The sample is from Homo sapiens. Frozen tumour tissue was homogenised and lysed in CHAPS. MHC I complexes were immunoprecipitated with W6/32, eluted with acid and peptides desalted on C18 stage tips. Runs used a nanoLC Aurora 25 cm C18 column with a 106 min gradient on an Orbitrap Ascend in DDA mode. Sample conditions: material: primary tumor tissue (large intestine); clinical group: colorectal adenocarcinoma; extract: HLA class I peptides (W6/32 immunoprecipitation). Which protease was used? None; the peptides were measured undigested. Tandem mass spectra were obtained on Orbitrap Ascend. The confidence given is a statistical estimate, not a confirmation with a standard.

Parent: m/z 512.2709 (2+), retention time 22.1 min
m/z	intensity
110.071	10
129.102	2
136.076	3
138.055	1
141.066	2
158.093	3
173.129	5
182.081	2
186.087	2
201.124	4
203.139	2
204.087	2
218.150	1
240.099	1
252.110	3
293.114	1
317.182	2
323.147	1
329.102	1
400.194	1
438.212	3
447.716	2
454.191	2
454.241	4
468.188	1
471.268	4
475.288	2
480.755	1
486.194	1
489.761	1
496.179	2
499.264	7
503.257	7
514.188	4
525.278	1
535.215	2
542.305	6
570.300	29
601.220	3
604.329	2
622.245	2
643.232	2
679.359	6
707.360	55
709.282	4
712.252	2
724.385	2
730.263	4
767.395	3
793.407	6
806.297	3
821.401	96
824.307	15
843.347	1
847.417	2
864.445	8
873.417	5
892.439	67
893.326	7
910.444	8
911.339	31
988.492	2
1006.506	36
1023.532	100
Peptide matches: {"RENVAHNAL": 0.99}
Mods: none
Monoisotopic mass: 1022.5257 Da
Explained intensity: 68%
Bond coverage: 6 of 8
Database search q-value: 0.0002
From protein: Zinc finger protein 197 (ZNF197, O14709)
Residues: 3-11
Organism: Homo sapiens
Observed mass: 1022.527 Da
Labelled peaks: 203.14 -> y2 +AL, 317.18 -> y3 +N, 454.24 -> y4 +H, 525.28 -> y5 +A, 400.19 -> b3 +REN, 499.26 -> b4 +V, 570.30 -> b5 +A, 707.36 -> b6 +H, 821.40 -> b7 +N, 892.44 -> b8 +A, 438.21 -> b8-NH3²⁺, 471.27 -> a4, 542.31 -> a5, 793.41 -> a7, 864.45 -> a8, 1023.53 -> precursor, 158.09 -> int NA-CO, 186.09 -> int NA, 252.11 -> int HN, 323.15 -> int AHN, 110.07 -> H immonium